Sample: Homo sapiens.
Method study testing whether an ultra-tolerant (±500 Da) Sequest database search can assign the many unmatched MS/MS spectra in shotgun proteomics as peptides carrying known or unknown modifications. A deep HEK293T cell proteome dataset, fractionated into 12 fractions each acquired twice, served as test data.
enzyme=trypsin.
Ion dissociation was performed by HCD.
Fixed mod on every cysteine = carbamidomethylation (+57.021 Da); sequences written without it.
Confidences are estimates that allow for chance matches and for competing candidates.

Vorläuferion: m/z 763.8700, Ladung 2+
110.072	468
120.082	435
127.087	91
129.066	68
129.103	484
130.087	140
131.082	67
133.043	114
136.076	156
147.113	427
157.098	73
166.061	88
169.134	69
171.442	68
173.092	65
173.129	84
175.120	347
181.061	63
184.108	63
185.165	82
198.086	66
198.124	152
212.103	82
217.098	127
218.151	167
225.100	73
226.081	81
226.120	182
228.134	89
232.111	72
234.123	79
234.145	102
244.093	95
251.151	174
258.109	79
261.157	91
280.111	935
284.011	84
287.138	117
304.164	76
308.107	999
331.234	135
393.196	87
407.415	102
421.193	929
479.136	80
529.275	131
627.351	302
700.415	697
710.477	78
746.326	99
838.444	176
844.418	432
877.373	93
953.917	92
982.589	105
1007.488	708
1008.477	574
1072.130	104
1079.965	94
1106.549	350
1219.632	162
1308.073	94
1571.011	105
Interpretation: CFLVYSEVTGHSK
Match probability: 99%
Modified residues: only the fixed ones; Elemental formula: C68H103N17O21S; Calculated monoisotopic mass: 1525.7235 Da; Mass error: +1.3 ppm; Explained intensity: 54%; Bond coverage: 7 of 12; Protein: Ribonucleoprotein PTB-binding 2 (RAVER2, Q9HCJ3); Protein positions: 171-183; Observed mass: 1525.725 Da
Identified fragments: b2 (308.107); a2 (280.111); b3 (421.193); y9 (1007.488); y1-H2O (129.103); imm H (110.072); imm F (120.082); y8 (844.418); y1 (147.113); y10 (1106.549); y11 (1219.632); imm Y (136.076); y1-NH3 (130.087); y5 (529.275); a1 (133.043); y2 (234.145); a3 (393.196); HS internal (225.100)